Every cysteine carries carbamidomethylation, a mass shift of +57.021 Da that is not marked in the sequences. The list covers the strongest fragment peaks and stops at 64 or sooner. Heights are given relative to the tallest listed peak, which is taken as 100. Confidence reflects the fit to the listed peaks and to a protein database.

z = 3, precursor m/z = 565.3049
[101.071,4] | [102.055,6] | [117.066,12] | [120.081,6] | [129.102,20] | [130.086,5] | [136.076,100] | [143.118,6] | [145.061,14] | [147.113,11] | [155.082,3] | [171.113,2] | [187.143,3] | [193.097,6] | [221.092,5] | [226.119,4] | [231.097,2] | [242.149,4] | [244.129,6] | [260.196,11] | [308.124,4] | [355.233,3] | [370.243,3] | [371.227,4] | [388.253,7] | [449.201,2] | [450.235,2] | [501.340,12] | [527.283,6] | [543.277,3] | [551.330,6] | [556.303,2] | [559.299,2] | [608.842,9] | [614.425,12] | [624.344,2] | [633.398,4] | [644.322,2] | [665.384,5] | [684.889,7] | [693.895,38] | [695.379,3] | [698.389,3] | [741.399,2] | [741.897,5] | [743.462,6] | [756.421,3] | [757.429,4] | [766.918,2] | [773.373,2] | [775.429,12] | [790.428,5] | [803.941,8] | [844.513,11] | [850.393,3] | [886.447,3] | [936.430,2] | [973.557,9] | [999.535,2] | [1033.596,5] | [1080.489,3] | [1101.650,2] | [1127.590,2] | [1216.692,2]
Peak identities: {"147.113": "y1", "260.196": "y2", "388.253": "y3", "501.340": "y4", "614.425": "y5", "743.462": "y6", "844.513": "y7", "973.557": "y8", "1101.650": "y9", "551.330": "y9^2", "608.842": "y10^2", "665.384": "y11^2", "693.895": "y12^2", "775.429": "y13^2", "803.941": "y14^2", "145.061": "b2", "308.124": "b3", "850.393": "b8", "1080.489": "b10", "129.102": "y1-18", "130.086": "y1-17", "370.243": "y3-18", "371.227": "y3-17", "684.889": "y12-18^2", "766.918": "y13-17^2", "117.066": "a2", "559.299": "precursor-18^3", "143.118": "internal-GL-28", "171.113": "internal-GL", "193.097": "internal-GY-28", "221.092": "internal-GY", "231.097": "internal-ET", "242.149": "internal-LQ", "244.129": "internal-DK", "355.233": "internal-LLQ", "449.201": "internal-YGLD", "101.071": "immonium Q", "102.055": "immonium E", "136.076": "immonium Y"}
Peptide: SGYGLDKETELLQLK (0.99)
PTMs: none; Monoisotopic mass: 1692.8934 Da; Mass error: -0.3 ppm; Matched intensity: 83%; Bonds covered: 14 of 14; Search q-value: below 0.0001; Protein match: Imidazolonepropionase (hutI, A0A6N2RDH4); Location: 150-164

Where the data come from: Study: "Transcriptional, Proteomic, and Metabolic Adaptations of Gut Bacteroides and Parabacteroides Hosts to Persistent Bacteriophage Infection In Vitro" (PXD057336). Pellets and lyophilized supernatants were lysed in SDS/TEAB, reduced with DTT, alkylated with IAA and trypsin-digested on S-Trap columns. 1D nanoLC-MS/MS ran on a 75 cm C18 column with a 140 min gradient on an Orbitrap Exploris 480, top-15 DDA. The protein sample was treated with trypsin for digestion. How were the spectra acquired? On Orbitrap Exploris 480, using HCD.